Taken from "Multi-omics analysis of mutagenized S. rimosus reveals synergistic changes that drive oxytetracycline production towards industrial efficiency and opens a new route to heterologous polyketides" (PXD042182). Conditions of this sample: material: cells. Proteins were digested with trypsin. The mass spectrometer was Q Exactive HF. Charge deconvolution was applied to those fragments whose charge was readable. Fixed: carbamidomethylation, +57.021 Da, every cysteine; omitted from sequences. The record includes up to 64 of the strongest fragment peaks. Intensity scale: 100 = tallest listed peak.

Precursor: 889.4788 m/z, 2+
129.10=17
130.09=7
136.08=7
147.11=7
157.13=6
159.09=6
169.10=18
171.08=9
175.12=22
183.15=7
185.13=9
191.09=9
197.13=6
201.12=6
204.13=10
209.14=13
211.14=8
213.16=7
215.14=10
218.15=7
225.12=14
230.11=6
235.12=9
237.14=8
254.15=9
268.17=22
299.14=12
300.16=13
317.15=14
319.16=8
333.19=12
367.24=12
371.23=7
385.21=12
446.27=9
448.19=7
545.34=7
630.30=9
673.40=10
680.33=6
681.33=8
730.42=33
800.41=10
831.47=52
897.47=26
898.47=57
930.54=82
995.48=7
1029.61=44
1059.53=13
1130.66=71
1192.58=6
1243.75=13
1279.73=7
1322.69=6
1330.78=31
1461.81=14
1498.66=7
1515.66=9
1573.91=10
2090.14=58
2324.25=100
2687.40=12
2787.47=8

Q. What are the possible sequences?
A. STQMSLTVVTGGAVITGR
Estimated probability: 0.99

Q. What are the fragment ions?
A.
y10+ 930.54
y12+ 1130.66
y9+ 831.47
y11+ 1029.61
y8+ 730.42
y14+ 1330.78
y1+ 175.12
y15+ 1461.81
b3+ 317.15
y13+ 1243.75
y3+ 333.19
b3-H2O+ 299.14
y7+ 673.40
internal LT 215.14
b2-H2O+ 171.08
y4+ 446.27
b6-H2O+ 630.30
y5+ 545.34
internal VITG 371.23
b4+ 448.19
internal VI 213.16
internal LT-H2O 197.13
internal SL 201.12
internal TQ 230.11

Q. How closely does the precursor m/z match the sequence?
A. theoretical_mz=889.4775; error=+1.5 ppm.